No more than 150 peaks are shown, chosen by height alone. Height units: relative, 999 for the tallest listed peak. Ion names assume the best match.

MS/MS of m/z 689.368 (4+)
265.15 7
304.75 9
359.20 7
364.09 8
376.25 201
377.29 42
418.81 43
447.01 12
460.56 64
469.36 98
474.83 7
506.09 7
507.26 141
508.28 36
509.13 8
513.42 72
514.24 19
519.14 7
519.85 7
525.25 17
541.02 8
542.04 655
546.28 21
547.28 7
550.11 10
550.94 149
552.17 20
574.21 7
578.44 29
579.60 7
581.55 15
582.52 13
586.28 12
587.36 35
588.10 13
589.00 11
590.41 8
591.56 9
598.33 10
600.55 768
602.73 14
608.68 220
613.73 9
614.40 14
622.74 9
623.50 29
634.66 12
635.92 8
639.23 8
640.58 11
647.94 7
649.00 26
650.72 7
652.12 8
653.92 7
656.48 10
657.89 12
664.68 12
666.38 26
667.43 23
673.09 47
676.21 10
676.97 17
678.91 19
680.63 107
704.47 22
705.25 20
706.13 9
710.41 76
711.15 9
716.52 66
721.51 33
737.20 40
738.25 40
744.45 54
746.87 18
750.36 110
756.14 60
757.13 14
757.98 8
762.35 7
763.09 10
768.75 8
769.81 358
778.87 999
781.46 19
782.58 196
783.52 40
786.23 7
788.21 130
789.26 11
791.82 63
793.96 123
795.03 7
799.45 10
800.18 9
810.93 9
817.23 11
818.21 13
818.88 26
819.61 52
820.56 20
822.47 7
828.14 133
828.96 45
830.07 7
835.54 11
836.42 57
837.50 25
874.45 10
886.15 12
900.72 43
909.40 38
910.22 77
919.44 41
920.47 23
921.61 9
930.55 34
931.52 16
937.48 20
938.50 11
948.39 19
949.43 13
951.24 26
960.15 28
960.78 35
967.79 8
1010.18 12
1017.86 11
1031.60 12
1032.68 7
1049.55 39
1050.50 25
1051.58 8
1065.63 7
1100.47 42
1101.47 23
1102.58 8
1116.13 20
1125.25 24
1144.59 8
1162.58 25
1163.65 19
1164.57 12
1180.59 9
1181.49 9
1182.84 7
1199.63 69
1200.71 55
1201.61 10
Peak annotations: 376.25 = y1, 507.26 = y2, 721.51 = y4, 778.87 = y12^2, 828.14 = y13^2, 960.15 = y15^2, 666.38 = b4, 836.42 = b6, 937.48 = b7, 469.36 = b7^2, 1100.47 = b8, 550.94 = b8^2, 1199.63 = b9, 600.55 = b9^2, 919.44 = b7-H2O, 782.58 = b13-H2O^2, 377.29 = y1 13C, 508.28 = y2 13C, 837.50 = b6 13C, 920.47 = b7-H2O 13C, 938.50 = b7 13C, 1101.47 = b8 13C, 1200.71 = b9 13C
Assignment: [TMT6plex]-DGTYAVTYVPLTAGMYTLTMK[TMT6plex]
How sure: confident, 99%
Mods: a TMT 6/10/11-plex tag on the N-terminus and a TMT 6/10/11-plex tag on K21
Molecular formula: C120[13C]8H202N24[15N]2O36S2
Calculated monoisotopic mass: 2753.4426 Da
Matched intensity: 45%
Bond coverage: 8 of 20
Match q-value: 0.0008
Taxon: Homo sapiens
Order taken from the database: D1-Y4, A5-V6, P10-T17, L18-T19

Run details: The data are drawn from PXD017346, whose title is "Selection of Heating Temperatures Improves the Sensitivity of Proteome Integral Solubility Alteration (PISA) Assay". Organism of origin: Homo sapiens. Sample conditions: material: cell line lysate. Proteolysis: trypsin. Mass spectrometer Orbitrap Fusion, fragmentation CID. The fragment scans are low resolution (about ±0.5 m/z).